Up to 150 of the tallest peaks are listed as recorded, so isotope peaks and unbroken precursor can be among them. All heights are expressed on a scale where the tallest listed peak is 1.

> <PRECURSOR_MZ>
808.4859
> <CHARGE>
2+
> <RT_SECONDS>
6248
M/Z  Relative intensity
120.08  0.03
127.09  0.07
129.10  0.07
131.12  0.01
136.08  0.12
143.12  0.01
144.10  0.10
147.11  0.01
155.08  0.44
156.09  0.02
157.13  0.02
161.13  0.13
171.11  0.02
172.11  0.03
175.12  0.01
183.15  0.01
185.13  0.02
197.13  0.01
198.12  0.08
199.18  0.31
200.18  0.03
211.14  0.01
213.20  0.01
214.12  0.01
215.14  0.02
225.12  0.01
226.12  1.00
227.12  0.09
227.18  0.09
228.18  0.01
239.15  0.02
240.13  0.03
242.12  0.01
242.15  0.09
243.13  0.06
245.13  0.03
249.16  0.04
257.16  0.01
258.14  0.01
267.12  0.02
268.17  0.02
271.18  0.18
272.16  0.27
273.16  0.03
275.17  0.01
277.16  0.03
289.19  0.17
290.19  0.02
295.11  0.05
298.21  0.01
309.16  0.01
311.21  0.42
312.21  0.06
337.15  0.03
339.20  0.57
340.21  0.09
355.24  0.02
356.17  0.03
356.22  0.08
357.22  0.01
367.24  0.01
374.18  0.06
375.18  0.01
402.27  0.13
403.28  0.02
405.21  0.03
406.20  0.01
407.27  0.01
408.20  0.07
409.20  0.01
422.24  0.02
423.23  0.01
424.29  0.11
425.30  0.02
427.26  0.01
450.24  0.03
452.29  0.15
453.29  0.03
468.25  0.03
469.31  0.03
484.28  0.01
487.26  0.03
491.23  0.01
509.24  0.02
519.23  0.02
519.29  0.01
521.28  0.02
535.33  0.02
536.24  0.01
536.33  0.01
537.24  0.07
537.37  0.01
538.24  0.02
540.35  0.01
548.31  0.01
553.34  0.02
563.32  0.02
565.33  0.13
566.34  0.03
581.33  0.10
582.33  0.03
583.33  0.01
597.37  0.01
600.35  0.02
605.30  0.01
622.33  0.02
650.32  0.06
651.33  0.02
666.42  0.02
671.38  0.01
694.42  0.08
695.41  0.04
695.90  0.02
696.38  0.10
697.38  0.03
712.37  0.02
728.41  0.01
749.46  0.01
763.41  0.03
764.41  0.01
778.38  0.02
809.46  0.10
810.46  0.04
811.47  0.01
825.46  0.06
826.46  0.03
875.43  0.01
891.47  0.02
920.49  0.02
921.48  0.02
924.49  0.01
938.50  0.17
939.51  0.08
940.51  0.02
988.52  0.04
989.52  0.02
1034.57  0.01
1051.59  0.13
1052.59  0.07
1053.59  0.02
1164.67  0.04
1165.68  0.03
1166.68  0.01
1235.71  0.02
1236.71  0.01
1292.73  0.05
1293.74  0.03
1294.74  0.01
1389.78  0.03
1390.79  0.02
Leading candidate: unidentified

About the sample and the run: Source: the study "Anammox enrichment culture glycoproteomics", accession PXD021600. Organisms in this study: Candidatus Kuenenia stuttgartensis and Candidatus Brocadia sapporoensis. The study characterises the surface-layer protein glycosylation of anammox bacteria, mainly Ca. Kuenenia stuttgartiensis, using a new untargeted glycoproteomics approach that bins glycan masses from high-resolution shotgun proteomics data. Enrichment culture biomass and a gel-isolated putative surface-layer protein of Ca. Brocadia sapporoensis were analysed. Sample details: material: enrichment culture biomass. Digestion was done with trypsin. Fragmentation by HCD; spectra measured on Q Exactive.